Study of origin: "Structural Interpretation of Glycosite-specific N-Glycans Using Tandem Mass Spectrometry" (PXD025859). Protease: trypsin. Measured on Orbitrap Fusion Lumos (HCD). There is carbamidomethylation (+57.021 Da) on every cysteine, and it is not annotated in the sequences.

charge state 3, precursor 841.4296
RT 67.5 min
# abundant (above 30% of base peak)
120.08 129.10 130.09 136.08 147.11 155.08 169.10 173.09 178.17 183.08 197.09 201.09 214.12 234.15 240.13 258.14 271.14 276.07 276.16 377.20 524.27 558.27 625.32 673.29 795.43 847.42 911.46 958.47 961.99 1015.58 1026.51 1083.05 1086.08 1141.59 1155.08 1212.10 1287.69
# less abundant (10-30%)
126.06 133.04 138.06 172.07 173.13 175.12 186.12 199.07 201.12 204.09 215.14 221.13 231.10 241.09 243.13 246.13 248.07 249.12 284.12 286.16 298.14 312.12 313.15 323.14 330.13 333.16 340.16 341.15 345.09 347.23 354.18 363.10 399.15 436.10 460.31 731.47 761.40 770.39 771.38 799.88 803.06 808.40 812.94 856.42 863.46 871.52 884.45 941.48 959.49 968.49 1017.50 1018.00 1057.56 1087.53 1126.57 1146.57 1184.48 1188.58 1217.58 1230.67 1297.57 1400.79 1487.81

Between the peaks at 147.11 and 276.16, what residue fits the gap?
Taking the difference yields 129.05, in agreement with glutamate (E), residue mass 129.04.

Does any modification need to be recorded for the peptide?
No, there is none to report.

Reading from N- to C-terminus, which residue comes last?
Lysine (K).

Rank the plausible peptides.
1. VNGSLETKYRWTEYGLTFTEK (confidence 99%)

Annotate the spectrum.
147.11 y1 | 276.16 y2 | 377.20 y3 | 524.27 y4 | 625.32 y5 | 795.43 y7 | 1087.53 y9 | 1188.58 y10 | 847.42 y13++ | 911.46 y14++ | 961.99 y15++ | 1026.51 y16++ | 1083.05 y17++ | 1126.57 y18++ | 1155.08 y19++ | 770.39 y19+++ | 1212.10 y20++ | 808.40 y20+++ | 214.12 b2 | 271.14 b3 | 129.10 y1-H2O | 130.09 y1-NH3 | 258.14 y2-H2O | 1017.50 y16-H2O++ | 1018.00 y16-NH3++ | 1146.57 y19-NH3++ | 197.09 b2-NH3 | 340.16 b4-H2O | 341.15 b4-NH3 | 186.12 a2 | 172.07 NG internal | 173.13 SL-CO internal | 201.12 SL internal | 215.14 LT internal | 221.13 TF-CO internal | 231.10 ET internal | 243.13 LE internal | 249.12 TF internal | 120.08 imm F | 136.08 imm Y